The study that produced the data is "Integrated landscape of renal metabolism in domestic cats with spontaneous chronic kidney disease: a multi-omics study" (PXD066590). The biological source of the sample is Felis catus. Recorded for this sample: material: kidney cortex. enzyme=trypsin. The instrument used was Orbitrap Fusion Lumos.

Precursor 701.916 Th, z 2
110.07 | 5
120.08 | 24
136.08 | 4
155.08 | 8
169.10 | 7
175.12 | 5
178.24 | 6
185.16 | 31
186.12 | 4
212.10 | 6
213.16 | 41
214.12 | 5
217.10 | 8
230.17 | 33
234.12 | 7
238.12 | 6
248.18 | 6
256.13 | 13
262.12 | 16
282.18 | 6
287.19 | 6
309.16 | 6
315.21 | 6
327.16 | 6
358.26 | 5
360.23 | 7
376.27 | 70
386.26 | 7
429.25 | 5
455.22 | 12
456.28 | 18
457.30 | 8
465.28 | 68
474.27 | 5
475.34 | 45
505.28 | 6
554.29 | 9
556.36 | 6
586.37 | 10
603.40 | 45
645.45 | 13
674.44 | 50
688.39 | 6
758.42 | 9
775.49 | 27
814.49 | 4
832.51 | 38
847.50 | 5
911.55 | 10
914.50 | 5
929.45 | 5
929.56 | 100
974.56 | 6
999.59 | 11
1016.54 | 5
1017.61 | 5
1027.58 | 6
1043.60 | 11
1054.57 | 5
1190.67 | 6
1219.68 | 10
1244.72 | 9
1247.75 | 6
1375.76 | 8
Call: VLFNPGTAQVK(tmt) (0.99)
PTMs: a TMT 6/10/11-plex tag on K11; Matched intensity: 77%; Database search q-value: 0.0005; Protein match: Xanthine dehydrogenase/oxidase (XDH, Q9MYW6); Position in protein: 438-448; Organism: Felis catus; Measured neutral mass: 1401.817 Da; Stretches of unproven order: V1-L2
Matched peaks:
110.07 | 5 = unknown
120.08 | 24 = Imm-F
136.08 | 4 = unknown
155.08 | 8 = int. PG
169.10 | 7 = unknown
175.12 | 5 = unknown
178.24 | 6 = unknown
185.16 | 31 = a2+
186.12 | 4 = unknown
212.10 | 6 = int. NP
213.16 | 41 = b2+
214.12 | 5 = unknown
217.10 | 8 = unknown
230.17 | 33 = intact tag
234.12 | 7 = int. FN-CO
238.12 | 6 = int. PGT-H2O
248.18 | 6 = unknown
256.13 | 13 = int. PGT
262.12 | 16 = int. FN
282.18 | 6 = unknown
287.19 | 6 = unknown
309.16 | 6 = unknown
315.21 | 6 = unknown
327.16 | 6 = int. PGTA
358.26 | 5 = y1-H2O+
360.23 | 7 = b3+
376.27 | 70 = y1+
386.26 | 7 = unknown
429.25 | 5 = unknown
455.22 | 12 = int. PGTAQ
456.28 | 18 = y7-H2O++
457.30 | 8 = unknown
465.28 | 68 = y7++
474.27 | 5 = b4+
475.34 | 45 = y2+
505.28 | 6 = unknown
554.29 | 9 = b5-NH3+
556.36 | 6 = unknown
586.37 | 10 = y3-NH3+
603.40 | 45 = y3+
645.45 | 13 = unknown
674.44 | 50 = y4+
688.39 | 6 = unknown
758.42 | 9 = unknown
775.49 | 27 = y5+
814.49 | 4 = y6-H2O+
832.51 | 38 = y6+
847.50 | 5 = unknown
911.55 | 10 = y7-H2O+
914.50 | 5 = unknown
929.45 | 5 = unknown
929.56 | 100 = y7+
974.56 | 6 = unknown
999.59 | 11 = unknown
1016.54 | 5 = unknown
1017.61 | 5 = unknown
1027.58 | 6 = unknown
1043.60 | 11 = y8+
1054.57 | 5 = unknown
1190.67 | 6 = y9+
1219.68 | 10 = unknown
1244.72 | 9 = unknown
1247.75 | 6 = unknown
1375.76 | 8 = unknown